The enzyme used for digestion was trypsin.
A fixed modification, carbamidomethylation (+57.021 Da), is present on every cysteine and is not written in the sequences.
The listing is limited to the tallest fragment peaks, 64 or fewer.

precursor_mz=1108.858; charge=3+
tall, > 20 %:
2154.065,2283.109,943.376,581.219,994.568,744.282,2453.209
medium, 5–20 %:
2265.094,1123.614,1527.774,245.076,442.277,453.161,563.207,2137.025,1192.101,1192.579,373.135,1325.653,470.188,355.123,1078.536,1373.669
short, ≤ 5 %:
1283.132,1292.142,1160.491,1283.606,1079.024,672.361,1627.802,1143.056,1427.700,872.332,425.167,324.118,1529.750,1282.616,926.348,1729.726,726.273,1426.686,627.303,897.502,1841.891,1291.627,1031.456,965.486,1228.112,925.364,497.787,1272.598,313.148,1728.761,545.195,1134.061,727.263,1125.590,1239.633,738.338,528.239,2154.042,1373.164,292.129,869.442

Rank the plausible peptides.
[Gln->pyro-Glu]-QPDEQYQAVEPQSSQVTTSDEPPKTEPAVR (prob. 99%)

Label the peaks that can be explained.
245.076 -> int DE; 292.129 -> int QY; 313.148 -> int PQS; 324.118 -> b3; 355.123 -> int DEQ-H2O; 373.135 -> int DEQ; 425.167 -> a4; 442.277 -> y4; 453.161 -> b4; 470.188 -> int PDEQ; 497.787 -> y9^2; 528.239 -> int PQSSQ; 563.207 -> b5-H2O; 581.219 -> b5; 672.361 -> y6; 726.273 -> b6-H2O; 727.263 -> b6-NH3; 744.282 -> b6; 869.442 -> y16-NH3^2; 872.332 -> b7; 925.364 -> b8-H2O; 926.348 -> b8-NH3; 943.376 -> b8; 994.568 -> y9; 1123.614 -> y10; 1282.616 -> y24-NH3^2; 1325.653 -> y12; 1427.700 -> y26-H2O^2; 1527.774 -> y14; 2137.025 -> y20-NH3; 2154.065 -> y20; 2265.094 -> y21-H2O; 2283.109 -> y21; 2453.209 -> y23

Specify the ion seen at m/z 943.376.
You are looking at b8 at m/z 943.376, which corresponds to the first 8 residues (QPDEQYQA), charge 1+.